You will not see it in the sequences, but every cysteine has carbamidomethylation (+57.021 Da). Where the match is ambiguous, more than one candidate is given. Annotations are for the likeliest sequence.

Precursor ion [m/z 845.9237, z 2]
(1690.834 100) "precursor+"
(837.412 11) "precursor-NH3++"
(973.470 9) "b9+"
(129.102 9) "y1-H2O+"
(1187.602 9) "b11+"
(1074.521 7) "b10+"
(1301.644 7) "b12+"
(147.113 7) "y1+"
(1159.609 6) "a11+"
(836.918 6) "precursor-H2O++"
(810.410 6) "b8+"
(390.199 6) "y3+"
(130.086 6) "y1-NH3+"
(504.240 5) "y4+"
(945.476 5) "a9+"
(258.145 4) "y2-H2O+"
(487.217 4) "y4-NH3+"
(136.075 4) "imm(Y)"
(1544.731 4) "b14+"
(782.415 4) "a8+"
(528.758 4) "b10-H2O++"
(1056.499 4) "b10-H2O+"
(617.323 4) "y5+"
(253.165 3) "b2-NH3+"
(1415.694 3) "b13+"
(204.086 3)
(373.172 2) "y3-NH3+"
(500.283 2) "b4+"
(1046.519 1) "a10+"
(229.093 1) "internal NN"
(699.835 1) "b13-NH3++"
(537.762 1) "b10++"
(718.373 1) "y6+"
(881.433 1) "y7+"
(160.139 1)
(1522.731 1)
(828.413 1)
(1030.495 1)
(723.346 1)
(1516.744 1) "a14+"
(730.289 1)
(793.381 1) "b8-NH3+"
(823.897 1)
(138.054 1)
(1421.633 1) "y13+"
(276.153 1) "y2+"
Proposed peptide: LRTEGD[Dehydrated]GVYTLNNEK
Chance of being right: 80%
Precursor neutral mass: 1689.833 Da

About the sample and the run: Derived from Homo sapiens. Experimental condition: material: cerebrospinal fluid. Proteins were subjected to digestion with trypsin. Instrument used: Q Exactive. Multiply charged fragments may be listed at their singly charged m/z, since the data were charge-deconvoluted.